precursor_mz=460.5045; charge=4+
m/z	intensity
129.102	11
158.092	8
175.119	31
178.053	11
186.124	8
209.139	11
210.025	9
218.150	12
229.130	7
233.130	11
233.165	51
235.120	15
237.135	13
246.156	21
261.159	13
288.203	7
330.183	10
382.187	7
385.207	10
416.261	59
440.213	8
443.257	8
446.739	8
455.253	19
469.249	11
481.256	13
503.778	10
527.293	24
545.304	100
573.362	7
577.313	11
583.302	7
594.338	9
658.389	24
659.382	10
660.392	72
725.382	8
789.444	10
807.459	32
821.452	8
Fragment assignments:
* 545.304 = y(5)
* 416.261 = y(4)
* 175.119 = y(1)
* 527.293 = y(5)-H2O
* 658.389 = y(6)
* 246.156 = y(2)
* 235.120 = int. PH
* 237.135 = int. HV
* 481.256 = b(4)
* 209.139 = int. HV-CO
* 594.338 = b(5)
* 158.092 = y(1)-NH3
* 725.382 = b(6)
* 229.130 = y(2)-NH3
* 382.187 = b(3)
Matches:
1) FPHVIMKDNVIEGLAR (very high, 99%)
Molecular formula: C83H135N23O22S | Error: +0.9 ppm | Bonds covered: 9 of 15 | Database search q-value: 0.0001

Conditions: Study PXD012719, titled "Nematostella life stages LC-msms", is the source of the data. Taxonomy: Nematostella vectensis. Enzymatic digestion was performed using trypsin. MS2 spectra: HCD, acquired on Q Exactive.